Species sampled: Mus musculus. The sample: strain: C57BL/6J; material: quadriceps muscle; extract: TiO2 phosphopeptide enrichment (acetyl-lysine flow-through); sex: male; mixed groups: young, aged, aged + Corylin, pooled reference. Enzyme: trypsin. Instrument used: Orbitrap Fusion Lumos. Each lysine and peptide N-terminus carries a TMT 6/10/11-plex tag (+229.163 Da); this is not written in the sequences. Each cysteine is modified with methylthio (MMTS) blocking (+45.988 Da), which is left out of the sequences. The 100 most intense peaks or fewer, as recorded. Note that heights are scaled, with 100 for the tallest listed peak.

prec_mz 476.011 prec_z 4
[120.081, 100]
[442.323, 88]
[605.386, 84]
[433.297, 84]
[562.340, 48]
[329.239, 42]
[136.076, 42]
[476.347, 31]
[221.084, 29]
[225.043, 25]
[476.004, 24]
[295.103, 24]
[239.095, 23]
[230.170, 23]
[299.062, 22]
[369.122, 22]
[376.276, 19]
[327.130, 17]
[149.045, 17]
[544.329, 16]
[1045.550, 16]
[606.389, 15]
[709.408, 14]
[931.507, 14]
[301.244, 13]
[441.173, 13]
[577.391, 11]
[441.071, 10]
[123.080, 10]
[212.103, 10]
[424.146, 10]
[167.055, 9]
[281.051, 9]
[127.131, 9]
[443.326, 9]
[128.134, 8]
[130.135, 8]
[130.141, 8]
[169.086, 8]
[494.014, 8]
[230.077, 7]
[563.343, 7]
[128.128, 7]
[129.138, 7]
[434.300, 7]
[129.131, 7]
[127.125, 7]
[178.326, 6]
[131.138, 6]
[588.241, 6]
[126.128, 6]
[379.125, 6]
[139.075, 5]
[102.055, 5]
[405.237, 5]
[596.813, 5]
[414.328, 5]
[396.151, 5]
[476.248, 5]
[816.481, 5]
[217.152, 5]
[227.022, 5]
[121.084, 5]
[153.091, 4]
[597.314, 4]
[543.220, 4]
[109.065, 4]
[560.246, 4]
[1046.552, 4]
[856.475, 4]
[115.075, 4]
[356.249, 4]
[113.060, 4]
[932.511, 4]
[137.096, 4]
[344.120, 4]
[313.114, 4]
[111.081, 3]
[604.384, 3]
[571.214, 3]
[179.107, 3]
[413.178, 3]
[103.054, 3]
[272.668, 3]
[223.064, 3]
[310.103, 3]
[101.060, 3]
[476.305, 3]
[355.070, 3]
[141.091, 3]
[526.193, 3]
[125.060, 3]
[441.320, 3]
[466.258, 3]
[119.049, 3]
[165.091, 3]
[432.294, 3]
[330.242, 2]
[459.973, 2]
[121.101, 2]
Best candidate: VLYPNDNFFEGK (firm)
Formula: C84[13C]8H135N17[15N]2O24 | Explained intensity: 66% | Bonds covered: 10 of 11 | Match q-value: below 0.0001 | Observed mass: 1900.015 Da
What each peak is: immonium E (102.055) | immonium F (120.081) | immonium F 13C (121.084) | reporter ion (126.128) | reporter ion (127.125) | reporter ion (127.131) | reporter ion (128.128) | reporter ion (128.134) | reporter ion (129.131) | reporter ion (129.138) | reporter ion (130.135) | reporter ion (130.141) | reporter ion (131.138) | immonium Y (136.076) | int(PN) (212.103) | y2++ (217.152) | int(ND) (230.077) | cleaved tag (230.170) | y3-H2O++ (272.668) | a1 (301.244) | int(PND) (327.130) | b1 (329.239) | b1 13C (330.242) | int(NDN) (344.120) | y1 (376.276) | a2 (414.328) | y2 (433.297) | y2 13C (434.300) | int(PNDN) (441.173) | b2 (442.323) | b2 13C (443.326) | y3-H2O (544.329) | y3 (562.340) | y3 13C (563.343) | a3 (577.391) | int(PNDNF) (588.241) | b3 (605.386) | b3 13C (606.389) | y4 (709.408) | b5 (816.481) | y5 (856.475) | b6 (931.507) | b6 13C (932.511) | b7 (1045.550) | b7 13C (1046.552)